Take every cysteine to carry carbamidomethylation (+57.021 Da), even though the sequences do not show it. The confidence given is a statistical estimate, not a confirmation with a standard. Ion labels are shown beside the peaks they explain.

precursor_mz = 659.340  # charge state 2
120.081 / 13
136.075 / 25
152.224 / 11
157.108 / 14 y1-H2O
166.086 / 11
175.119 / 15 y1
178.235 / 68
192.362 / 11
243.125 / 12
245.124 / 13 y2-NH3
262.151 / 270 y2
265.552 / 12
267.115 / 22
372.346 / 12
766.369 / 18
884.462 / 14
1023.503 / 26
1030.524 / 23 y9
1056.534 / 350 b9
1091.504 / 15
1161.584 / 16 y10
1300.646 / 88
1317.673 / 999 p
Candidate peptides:
1. RMPSWLAVDSR (0.90)
Elemental formula: C57H92N18O16S
Matched intensity: 83%
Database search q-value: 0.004
Measured neutral mass: 1316.665 Da
Stretches of unproven order: P3-D9

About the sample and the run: The study's record names Spodoptera frugiperda and Trichoplusia ni. Sample details: strain: High Five; material: cells; extract: tryptic peptides, high pH reversed-phase prefractionated; method: MaxQuant Andromeda peak list, HCD FTMS. The protease here was trypsin. Fragments with a clear isotope pattern were recalculated as singly charged ions.